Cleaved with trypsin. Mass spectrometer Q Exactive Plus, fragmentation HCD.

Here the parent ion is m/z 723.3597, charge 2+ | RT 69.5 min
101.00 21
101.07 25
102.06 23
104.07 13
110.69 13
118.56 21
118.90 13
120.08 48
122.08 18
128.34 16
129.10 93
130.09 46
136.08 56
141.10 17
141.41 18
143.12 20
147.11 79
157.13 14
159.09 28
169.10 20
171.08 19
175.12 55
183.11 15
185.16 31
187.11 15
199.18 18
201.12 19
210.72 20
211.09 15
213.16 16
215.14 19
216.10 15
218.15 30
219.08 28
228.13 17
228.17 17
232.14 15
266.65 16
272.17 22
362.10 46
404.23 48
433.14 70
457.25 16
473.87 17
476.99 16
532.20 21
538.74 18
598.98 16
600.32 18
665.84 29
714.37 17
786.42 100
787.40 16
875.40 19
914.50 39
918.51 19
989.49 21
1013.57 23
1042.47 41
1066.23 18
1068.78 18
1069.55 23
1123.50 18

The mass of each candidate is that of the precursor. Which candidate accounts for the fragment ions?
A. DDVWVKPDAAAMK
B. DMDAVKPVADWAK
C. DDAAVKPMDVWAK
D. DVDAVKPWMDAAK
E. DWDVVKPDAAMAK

Chosen: B (DMDAVKPVADWAK).

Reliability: 99%
Fragment assignments: 129.10 (y1-H2O), 130.09 (y1-NH3), 147.11 (y1), 159.09 (imm W), 201.12 (y2-NH3), 218.15 (y2), 219.08 (a2), 362.10 (b3), 404.23 (y3), 433.14 (b4), 532.20 (b5), 600.32 (y11++), 665.84 (y12++), 786.42 (y7), 914.50 (y8), 1013.57 (y9), 1042.47 (b10)